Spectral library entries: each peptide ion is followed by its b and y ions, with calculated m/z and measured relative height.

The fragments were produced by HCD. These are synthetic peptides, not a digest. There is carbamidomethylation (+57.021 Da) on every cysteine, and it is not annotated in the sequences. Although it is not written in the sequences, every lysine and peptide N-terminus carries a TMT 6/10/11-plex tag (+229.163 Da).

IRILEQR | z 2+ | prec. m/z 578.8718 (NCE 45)
175.1190 ... 100 (y1) / 303.1775 ... 96 (y2) /
343.2543 ... 26 (b1) / 363.2654 ... 2 (b4^2) /
427.7867 ... 11 (b5^2) / 432.2201 ... 5 (y3) /
491.8160 ... 9 (b6^2) / 499.3554 ... 17 (b2) /
545.3042 ... 13 (y4) / 612.4395 ... 7 (b3) /
658.3882 ... 17 (y5) / 725.5235 ... 7 (b4) /
854.5661 ... 24 (b5)

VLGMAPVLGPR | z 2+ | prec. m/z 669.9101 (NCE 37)
175.1190 ... 18 (y1) / 272.1717 ... 8 (y2) /
329.1932 ... 11 (y3) / 329.2386 ... 100 (b1) /
442.3227 ... 34 (b2) / 499.3441 ... 23 (b3) /
630.3846 ... 36 (b4) / 638.3984 ... 24 (y6) /
701.4218 ... 80 (b5) / 709.4355 ... 10 (y7) /
798.4745 ... 5 (b6) / 840.4760 ... 10 (y8) /
897.4975 ... 88 (y9) / 1010.5815 ... 100 (y10) /
1067.6484 ... 8 (b9)

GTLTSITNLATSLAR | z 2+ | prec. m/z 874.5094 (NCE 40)
175.1190 ... 100 (y1) / 246.1561 ... 14 (y2) /
287.1917 ... 48 (b1) / 359.2401 ... 13 (y3) /
388.2393 ... 85 (b2) / 446.2722 ... 18 (y4) /
501.3234 ... 51 (b3) / 547.3198 ... 13 (y5) /
602.3711 ... 50 (b4) / 618.3569 ... 18 (y6) /
689.4031 ... 73 (b5) / 731.4410 ... 12 (y7) /
802.4872 ... 33 (b6) / 845.4839 ... 12 (y8) /
903.5349 ... 23 (b7) / 946.5316 ... 20 (y9) /
1017.5778 ... 37 (b8) / 1059.6157 ... 9 (y10) /
1130.6619 ... 10 (b9) / 1146.6477 ... 18 (y11) /
1201.6990 ... 6 (b10) / 1247.6954 ... 18 (y12) /
1302.7467 ... 1 (b11) / 1360.7794 ... 9 (y13) /
1461.8271 ... 4 (y14) / 1502.8628 ... 2 (b13) /
1573.8999 ... 8 (b14)

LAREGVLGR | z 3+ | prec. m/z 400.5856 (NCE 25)
173.1159 ... 10 (y3^2) / 175.1190 ... 47 (y1) /
222.6501 ... 4 (y4^2) / 232.1404 ... 38 (y2) /
251.1608 ... 1 (y5^2) / 285.6999 ... 58 (b3^2) /
343.2543 ... 23 (b1) / 345.2245 ... 100 (y3) /
350.2212 ... 29 (b4^2) / 378.7319 ... 13 (b5^2) /
393.7327 ... 3 (y7^2) / 428.2661 ... 38 (b6^2) /
429.2512 ... 20 (y8^2) / 444.2929 ... 23 (y4) /
484.8082 ... 59 (b7^2) / 501.3144 ... 59 (y5) /
513.3189 ... 85 (b8^2) / 630.3569 ... 41 (y6) /
855.5250 ... 2 (b6)

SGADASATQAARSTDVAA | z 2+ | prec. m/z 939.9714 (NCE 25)
560.2878 ... 40 (b4) / 810.3948 ... 100 (b15^2) /
859.9290 ... 20 (b16^2) / 895.4475 ... 40 (b17^2)

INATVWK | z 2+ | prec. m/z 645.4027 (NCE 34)
343.2543 ... 83 (b1) / 376.2757 ... 58 (y1) /
457.2972 ... 35 (b2) / 528.3343 ... 37 (b3) /
562.3550 ... 91 (y2) / 629.3820 ... 55 (b4) /
661.4235 ... 35 (y3) / 728.4504 ... 64 (b5) /
762.4711 ... 40 (y4) / 833.5082 ... 29 (y5) /
914.5297 ... 25 (b6) / 947.5512 ... 100 (y6)

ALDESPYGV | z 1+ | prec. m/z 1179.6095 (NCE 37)
301.2073 ... 47 (b1) / 338.1711 ... 4 (y3) /
414.2914 ... 20 (b2) / 435.2238 ... 5 (y4) /
522.2559 ... 2 (y5) / 529.3184 ... 100 (b3) /
658.3609 ... 51 (b4) / 745.3929 ... 26 (b5) /
842.4457 ... 3 (b6) / 1005.5090 ... 3 (b7) /
1062.5305 ... 2 (b8)

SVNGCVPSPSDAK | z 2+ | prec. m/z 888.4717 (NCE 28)
317.2022 ... 12 (b1) / 376.2757 ... 15 (y1) /
416.2707 ... 18 (b2) / 447.3128 ... 86 (y2) /
515.2925 ... 5 (y8^2) / 530.3136 ... 13 (b3) /
562.3398 ... 4 (y3) / 587.3350 ... 26 (b4) /
730.3743 ... 1 (y12^2) / 746.4246 ... 23 (y5) /
747.3657 ... 34 (b5) / 833.4566 ... 7 (y6) /
846.4341 ... 80 (b6) / 930.5094 ... 100 (y7) /
943.4869 ... 1 (b7) / 1029.5778 ... 10 (y8) /
1030.5189 ... 11 (b8) / 1189.6084 ... 2 (y9) /
1246.6299 ... 5 (y10) / 1329.6306 ... 17 (b11) /
1360.6729 ... 5 (y11) / 1400.6677 ... 2 (b12) /
1459.7412 ... 1 (y12)

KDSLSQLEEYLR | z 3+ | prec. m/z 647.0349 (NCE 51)
175.1190 ... 100 (y1) / 288.2030 ... 13 (y2) /
294.2177 ... 6 (b1^2) / 351.7312 ... 100 (b2^2) /
395.2472 ... 35 (b3^2) / 451.2664 ... 24 (y3) /
451.7892 ... 22 (b4^2) / 495.3052 ... 32 (b5^2) /
559.3345 ... 44 (b6^2) / 580.3090 ... 20 (y4) /
587.4281 ... 5 (b1) / 615.8765 ... 4 (b7^2) /
680.3978 ... 4 (b8^2) / 702.4550 ... 15 (b2) /
709.3515 ... 9 (y5) / 789.4871 ... 9 (b3) /
822.4356 ... 6 (y6) / 902.5712 ... 5 (b4) /
950.4942 ... 2 (y7) / 989.6031 ... 5 (b5) /
1037.5262 ... 4 (y8) / 1117.6617 ... 3 (b6) /
1237.6423 ... 7 (y10)

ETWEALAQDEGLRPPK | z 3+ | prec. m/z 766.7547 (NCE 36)
285.6943 ... 10 (y3^2) / 359.2128 ... 29 (b1) /
376.2757 ... 100 (y1) / 448.7976 ... 29 (y6^2) /
460.2605 ... 10 (b2) / 473.3285 ... 19 (y2) /
513.3189 ... 71 (y7^2) / 570.3813 ... 48 (y3) /
646.3398 ... 16 (b3) / 670.3802 ... 13 (y10^2) /
726.9222 ... 10 (y11^2) / 762.4408 ... 16 (y12^2) /
775.3824 ... 23 (b4) / 826.9621 ... 13 (y13^2) /
846.4195 ... 26 (b5) / 864.9413 ... 19 (b13^2) /
920.0018 ... 13 (y14^2) / 959.5035 ... 19 (b6) /
970.5256 ... 23 (y15^2) / 1025.6305 ... 6 (y7) /
1030.5406 ... 19 (b7) / 1140.6575 ... 6 (y8) /
1268.7161 ... 6 (y9) / 1273.6262 ... 19 (b9) /
1339.7532 ... 10 (y10)